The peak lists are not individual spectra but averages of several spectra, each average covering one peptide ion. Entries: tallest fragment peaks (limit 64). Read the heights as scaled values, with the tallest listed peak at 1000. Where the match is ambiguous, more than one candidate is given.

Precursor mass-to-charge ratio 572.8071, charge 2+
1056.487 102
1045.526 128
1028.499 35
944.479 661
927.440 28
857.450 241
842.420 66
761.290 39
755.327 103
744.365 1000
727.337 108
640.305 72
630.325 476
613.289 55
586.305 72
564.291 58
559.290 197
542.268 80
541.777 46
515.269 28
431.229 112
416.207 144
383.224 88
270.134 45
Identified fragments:
- y4, 431.229
- y5, 559.290
- y6, 630.325
- y7, 744.365
- y8, 857.450
- y9, 944.479
- y10, 1045.526
- b5, 515.269
- b6, 586.305
- b8, 842.420
- y5-NH3, 542.268
- y6-NH3, 613.289
- y7-NH3, 727.337
- y9-NH3, 927.440
- y10-NH3, 1028.499
- b4-H2O, 383.224
- p-NH3++, 564.291
- int(TSIN), 416.207
First choice: VTSINAQQGAR - secure
Modifications: none
Theoretical neutral mass: 1143.5996 Da
Backbone bonds with an ion: 8 of 10
Residues whose order the peaks leave open: G9-R11

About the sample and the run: The sample originates from Zea mays. Method used for fragmentation: CID.